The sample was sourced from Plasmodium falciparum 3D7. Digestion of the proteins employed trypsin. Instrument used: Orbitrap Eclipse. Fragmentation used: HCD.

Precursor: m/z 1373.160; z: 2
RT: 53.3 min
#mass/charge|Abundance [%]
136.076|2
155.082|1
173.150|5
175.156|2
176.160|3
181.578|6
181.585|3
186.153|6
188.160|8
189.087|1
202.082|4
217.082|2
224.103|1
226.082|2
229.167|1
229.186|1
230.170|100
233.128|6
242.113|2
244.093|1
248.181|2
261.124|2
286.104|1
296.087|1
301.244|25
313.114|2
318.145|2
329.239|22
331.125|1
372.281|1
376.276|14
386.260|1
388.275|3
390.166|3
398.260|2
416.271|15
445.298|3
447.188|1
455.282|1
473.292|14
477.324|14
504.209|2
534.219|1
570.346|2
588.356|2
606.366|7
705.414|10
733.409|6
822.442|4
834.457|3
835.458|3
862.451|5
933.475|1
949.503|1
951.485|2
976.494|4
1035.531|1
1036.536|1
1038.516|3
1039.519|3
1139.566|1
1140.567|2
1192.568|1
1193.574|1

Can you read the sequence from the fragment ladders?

The uncharged mass of the precursor at m/z 1373.160 (2+) is 2744.305 Da.

y series, reading in from the C-terminus, initial value water plus a proton (19.018):
y1 376.276: +357.258 = K(+229.16)
y2 477.324: +101.048 = T
y3 606.366: +129.042 = E
y5 822.442: +216.076 = maybe D + T, or E + S; order not shown
y6 951.485: +129.043 = E
y7 1038.516: +87.031 = S
y8 1139.566: +101.050 = T
Gap from the last y ion to MH+: 1605.75 = residues left unassigned

b ions: N-terminus first, starting mass one proton (1.007):
b1 329.239: +328.232 = V with the terminal +229.16
b2 416.271: +87.032 = S
b3 473.292: +57.021 = G
b4 570.346: +97.054 = P
b5 733.409: +163.063 = Y
b6 862.451: +129.042 = E
b7 976.494: +114.043 = N
b9 1192.568: +216.074 = maybe D + T, or E + S; order not shown

Joining the ladders at b 1192.568 and y 1139.566: 414.19 = residues left unassigned

These singly charged ions give only part of the sequence: [TMT6plex]-VSGPYEN[216.074][414.19]TSE[216.076]ETK[TMT6plex].

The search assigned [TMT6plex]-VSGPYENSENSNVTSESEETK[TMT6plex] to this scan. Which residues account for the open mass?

Gap 216.074 -> SE (216.075)
Gap 414.19 -> NSNV (414.186)
Gap 216.076 -> SE (216.075)
Calculated mass 2744.303 Da; observed 2744.305 Da.

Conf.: 0.99
Labelled peaks:
230.170 → intact tag
301.244 → a1
329.239 → b1
416.271 → b2
473.292 → b3
376.276 → y1
477.324 → y2
705.414 → a5
606.366 → y3
233.128 → PY-CO internal
733.409 → b5
862.451 → b6
202.082 → NS internal
822.442 → y5
976.494 → b7
390.166 → PYE internal
388.275 → a2
1039.519 → y7 isotope
835.458 → a6 isotope
1038.516 → y7
834.457 → a6
445.298 → a3
261.124 → PY internal
588.356 → y3-H2O
136.076 → imm(Y)
242.113 → SGP internal
217.082 → SE internal
570.346 → b4
226.082 → EN-H2O internal
504.209 → PYEN internal
398.260 → b2-H2O
313.114 → ENS-H2O internal
951.485 → y6
318.145 → GPY internal
455.282 → b3-H2O
189.087 → TS internal
244.093 → EN internal
1139.566 → y8
155.082 → GP internal
331.125 → ENS internal
447.188 → GPYE internal
933.475 → y6-H2O
1193.574 → b9 isotope
1192.568 → b9
224.103 → SGP-H2O internal